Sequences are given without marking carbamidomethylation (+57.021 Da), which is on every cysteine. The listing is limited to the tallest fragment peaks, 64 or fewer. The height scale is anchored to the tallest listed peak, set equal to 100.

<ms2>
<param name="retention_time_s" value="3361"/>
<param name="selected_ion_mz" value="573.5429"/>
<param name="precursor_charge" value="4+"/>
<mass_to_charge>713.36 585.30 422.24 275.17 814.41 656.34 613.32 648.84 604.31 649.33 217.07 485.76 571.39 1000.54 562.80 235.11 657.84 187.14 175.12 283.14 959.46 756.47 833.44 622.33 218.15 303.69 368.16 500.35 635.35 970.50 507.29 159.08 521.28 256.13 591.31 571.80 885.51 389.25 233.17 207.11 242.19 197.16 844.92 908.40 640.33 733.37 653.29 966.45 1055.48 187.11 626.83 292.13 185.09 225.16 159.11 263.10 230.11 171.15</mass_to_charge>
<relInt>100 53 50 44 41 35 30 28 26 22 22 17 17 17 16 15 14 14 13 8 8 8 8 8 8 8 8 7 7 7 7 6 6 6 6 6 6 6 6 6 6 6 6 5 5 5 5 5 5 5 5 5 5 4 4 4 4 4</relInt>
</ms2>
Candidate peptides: {"KLFSVNSGHATTAYTGAYFGAK": 0.99}
Molecular formula: C105H155N27O31; Monoisotopic mass: 2290.1382 Da; Intensity explained: 71%; Source protein: Mannitol-1-phosphate 5-dehydrogenase (mtlD, Q02418); Residues: 213-234; Protein's organism: Streptococcus mutans; Observed mass: 2290.142 Da
What each peak is: 159.08 = internal TG; 159.11 = internal SV-CO; 187.11 = internal SV; 207.11 = internal FS-CO; 218.15 = y2; 225.16 = b2-NH3; 230.11 = internal TGA; 235.11 = internal FS; 242.19 = b2; 275.17 = y3; 292.13 = internal GAY; 368.16 = internal YFG; 389.25 = b3; 422.24 = y4; 485.76 = b9++; 521.28 = b10++; 562.80 = b11-H2O++; 571.80 = b11++; 585.30 = y5; 613.32 = b12-H2O++; 622.33 = b12++; 648.84 = b13-H2O++; 649.33 = b13-NH3++; 656.34 = y6; 657.84 = b13++; 713.36 = y7; 814.41 = y8; 833.44 = b8; 844.92 = b17-H2O++; 959.46 = y9-H2O; 970.50 = b9

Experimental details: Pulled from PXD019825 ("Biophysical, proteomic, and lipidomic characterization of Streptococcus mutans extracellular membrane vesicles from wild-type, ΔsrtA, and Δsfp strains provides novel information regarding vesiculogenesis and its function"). The sample was prepared from Streptococcus mutans serotype C. Bligh and Dyer protein extraction, trypsin/Lys-C digestion, nanoLC on C18 with a 260 min gradient, Q Exactive HF Orbitrap, label-free, data-dependent acquisition. Digestion was done with trypsin. Run on Q Exactive HF.